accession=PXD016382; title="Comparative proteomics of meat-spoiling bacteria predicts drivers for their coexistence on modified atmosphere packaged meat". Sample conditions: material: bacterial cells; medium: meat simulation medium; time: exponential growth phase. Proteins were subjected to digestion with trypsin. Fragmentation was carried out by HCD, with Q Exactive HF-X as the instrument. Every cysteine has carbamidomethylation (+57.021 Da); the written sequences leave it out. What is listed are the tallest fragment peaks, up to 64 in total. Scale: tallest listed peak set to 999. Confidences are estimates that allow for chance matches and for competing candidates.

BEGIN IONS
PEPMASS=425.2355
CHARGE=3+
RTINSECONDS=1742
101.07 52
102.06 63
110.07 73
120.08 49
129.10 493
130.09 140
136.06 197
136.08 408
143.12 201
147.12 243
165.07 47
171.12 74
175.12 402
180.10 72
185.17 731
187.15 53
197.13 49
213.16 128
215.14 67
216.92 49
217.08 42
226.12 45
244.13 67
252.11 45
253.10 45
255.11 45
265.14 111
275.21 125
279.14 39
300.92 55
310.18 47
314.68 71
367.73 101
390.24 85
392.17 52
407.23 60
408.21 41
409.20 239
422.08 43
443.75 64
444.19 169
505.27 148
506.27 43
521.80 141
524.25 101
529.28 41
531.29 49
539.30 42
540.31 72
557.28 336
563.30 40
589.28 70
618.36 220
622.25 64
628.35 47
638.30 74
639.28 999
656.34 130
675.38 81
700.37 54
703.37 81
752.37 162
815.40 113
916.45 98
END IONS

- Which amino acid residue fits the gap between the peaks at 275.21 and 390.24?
  Gap of 115.03 observed, consistent with residue mass 115.03 for aspartate (D).

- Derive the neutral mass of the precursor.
  Evaluating 3 × (m/z − 1.00728) gives 1272.685 Da.

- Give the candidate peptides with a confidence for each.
  GRN(deam)DLVIDDKK
Match confidence: 95%

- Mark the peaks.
  129.10: y1-H2O, 557.28: b5, 147.12: y1, 618.36: y5, 444.19: b4, 505.27: y4, 130.09: y1-NH3, 656.34: b6, 275.21: y2, 390.24: y3, 244.13: y4-H2O++, 628.35: a6, 529.28: a5, 279.14: b5++

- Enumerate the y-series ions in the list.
  y1, y2, y3, y4 and y5.

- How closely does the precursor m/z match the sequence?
  Computed m/z 425.2297, giving +13.6 ppm error.

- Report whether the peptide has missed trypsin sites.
  2 missed: after R2 and K10.

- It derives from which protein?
  lipoate--protein ligase (CKN69_08190, A0A2R7ZZB9, Carnobacterium divergens), residues 122 to 132 (shared; other genes: 2).